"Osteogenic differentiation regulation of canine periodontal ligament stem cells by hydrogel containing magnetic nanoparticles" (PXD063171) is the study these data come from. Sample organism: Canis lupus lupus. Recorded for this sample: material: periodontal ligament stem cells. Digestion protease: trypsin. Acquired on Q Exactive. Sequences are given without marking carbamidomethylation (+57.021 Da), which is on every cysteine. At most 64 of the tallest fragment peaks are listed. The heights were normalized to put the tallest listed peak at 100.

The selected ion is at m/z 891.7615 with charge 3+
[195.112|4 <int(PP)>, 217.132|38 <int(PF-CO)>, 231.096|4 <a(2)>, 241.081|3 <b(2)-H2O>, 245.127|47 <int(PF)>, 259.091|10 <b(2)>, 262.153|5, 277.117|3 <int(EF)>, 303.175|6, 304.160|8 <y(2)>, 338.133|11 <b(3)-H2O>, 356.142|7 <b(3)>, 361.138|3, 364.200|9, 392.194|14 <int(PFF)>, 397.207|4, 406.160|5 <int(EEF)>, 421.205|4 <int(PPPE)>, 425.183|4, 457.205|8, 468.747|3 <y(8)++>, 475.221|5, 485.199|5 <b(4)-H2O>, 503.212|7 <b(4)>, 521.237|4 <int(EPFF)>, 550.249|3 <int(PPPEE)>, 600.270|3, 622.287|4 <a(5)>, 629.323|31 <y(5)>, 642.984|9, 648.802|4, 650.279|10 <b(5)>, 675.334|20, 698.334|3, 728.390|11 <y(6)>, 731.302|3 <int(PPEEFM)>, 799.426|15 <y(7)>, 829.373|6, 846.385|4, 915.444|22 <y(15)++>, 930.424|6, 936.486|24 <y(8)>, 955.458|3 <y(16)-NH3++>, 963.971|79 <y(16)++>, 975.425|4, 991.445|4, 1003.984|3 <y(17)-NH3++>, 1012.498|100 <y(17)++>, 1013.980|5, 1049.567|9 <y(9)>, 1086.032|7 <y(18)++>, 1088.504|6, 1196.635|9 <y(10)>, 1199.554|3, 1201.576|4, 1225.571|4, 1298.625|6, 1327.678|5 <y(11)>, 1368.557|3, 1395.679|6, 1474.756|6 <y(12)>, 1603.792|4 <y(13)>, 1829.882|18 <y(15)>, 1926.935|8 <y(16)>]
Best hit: EEPFFPPPEEFMFIHAVPVEER
Chance of being right: 0.99
Mods: none; Calculated monoisotopic mass: 2672.2621 Da; Mass error: +0.2 ppm; Share of listed intensity explained: 79%; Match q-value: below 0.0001; Protein: Heterogeneous nuclear ribonucleoprotein U-like protein 2 (HNRNPUL2, A0A8C0T321); Position in protein: 419-440; Stretches of unproven order: P8-E9, P18-E20, E21-R22